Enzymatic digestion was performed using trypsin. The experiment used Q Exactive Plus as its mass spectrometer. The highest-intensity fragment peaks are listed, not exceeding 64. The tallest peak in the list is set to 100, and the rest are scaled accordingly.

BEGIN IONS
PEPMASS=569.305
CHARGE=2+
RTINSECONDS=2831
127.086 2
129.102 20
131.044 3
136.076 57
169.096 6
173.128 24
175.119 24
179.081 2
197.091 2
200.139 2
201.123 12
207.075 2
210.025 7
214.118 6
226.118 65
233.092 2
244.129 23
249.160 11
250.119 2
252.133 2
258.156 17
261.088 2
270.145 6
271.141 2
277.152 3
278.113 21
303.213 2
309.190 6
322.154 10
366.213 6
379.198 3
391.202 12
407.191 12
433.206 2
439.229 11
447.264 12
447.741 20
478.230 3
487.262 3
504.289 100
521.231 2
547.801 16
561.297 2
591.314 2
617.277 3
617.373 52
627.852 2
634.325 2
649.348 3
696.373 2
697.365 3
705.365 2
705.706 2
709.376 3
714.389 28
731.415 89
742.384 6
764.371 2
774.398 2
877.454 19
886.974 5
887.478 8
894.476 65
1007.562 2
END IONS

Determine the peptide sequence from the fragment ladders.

Charge 2+ and m/z 569.305 put the neutral mass of the precursor at 1136.595 Da.

From a start of water plus a proton (19.018), the y ions read from the C-terminal end:
y1 175.119: +156.101 = R
y2 303.213: +128.094 = K
y4 447.264: +144.051 = a gap, perhaps G + S
y5 504.289: +57.025 = G
y6 617.373: +113.084 = L/I
y7 731.415: +114.042 = N
y8 894.476: +163.061 = Y
y9 1007.562: +113.086 = L/I
Intact peptide (MH+) less the final y ion: 130.04 = S with the terminal +43.01

With a proton (1.007) as the starting point, the b ladder from the N-terminus reads:
b1 131.044: +130.037 = S with the terminal +43.01
b2 244.129: +113.085 = L/I
b3 407.191: +163.062 = Y
b4 521.231: +114.040 = N
b5 634.325: +113.094 = L/I

That gives (+43.01)-SLYNLG<144.051>KR; these steps do not settle the rest. L = Leu or Ile.

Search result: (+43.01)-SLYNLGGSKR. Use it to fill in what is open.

144.051 = GS (calculated 144.053)
Whole peptide: calculated 1136.594 Da, measured 1136.595.

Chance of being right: 90%
Peaks accounted for:
y(5)	504.289
y(7)	731.415
y(8)	894.476
b(2)-H2O	226.118
imm Y	136.076
y(6)	617.373
y(7)-NH3	714.389
y(1)	175.119
b(2)	244.129
int. YN	278.113
y(8)++	447.741
y(8)-NH3	877.454
b(3)	407.191
y(4)	447.264
y(8)-NH3++	439.229
int. LY-CO	249.160
y(7)++	366.213
y(6)++	309.190
b(1)	131.044
y(5)-NH3	487.262
a(3)	379.198
int. LY	277.152
y(2)	303.213
y(9)	1007.562
b(5)	634.325
int. YN-CO	250.119
b(4)	521.231